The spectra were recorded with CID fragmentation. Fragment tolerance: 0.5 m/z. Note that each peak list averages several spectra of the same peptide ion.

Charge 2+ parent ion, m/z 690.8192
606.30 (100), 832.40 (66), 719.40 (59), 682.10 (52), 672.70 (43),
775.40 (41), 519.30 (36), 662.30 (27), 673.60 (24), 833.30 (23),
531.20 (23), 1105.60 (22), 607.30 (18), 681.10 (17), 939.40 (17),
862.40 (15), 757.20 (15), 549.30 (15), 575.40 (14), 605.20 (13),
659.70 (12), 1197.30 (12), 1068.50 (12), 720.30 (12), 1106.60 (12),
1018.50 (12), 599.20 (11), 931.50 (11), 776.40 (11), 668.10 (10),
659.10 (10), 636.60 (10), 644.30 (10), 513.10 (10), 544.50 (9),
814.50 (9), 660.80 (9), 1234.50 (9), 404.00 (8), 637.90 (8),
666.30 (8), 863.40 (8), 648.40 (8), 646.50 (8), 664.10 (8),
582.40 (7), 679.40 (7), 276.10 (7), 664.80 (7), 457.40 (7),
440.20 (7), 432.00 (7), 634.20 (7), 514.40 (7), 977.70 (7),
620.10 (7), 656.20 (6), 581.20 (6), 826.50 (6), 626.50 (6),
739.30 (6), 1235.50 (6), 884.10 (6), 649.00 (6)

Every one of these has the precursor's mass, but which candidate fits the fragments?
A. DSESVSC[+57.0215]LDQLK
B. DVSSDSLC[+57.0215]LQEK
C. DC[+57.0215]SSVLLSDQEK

Which one? C, DC[+57.0215]SSVLLSDQEK.

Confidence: 99%
Peak assignments: 519.30 (y4), 606.30 (y5), 719.40 (y6), 832.40 (y7), 931.50 (y8), 1018.50 (y9), 1105.60 (y10), 549.30 (b5), 662.30 (b6), 775.40 (b7), 862.40 (b8), 1234.50 (b11), 814.50 (y7-H2O), 457.40 (y8-H2O^2+), 432.00 (b4-H2O), 531.20 (b5-H2O), 644.30 (b6-H2O), 682.10 (parent-H2O^2+), 607.30 (y5 isotope), 720.30 (y6 isotope), 776.40 (b7 isotope), 833.30 (y7 isotope), 863.40 (b8 isotope), 1106.60 (y10 isotope), 1235.50 (b11 isotope)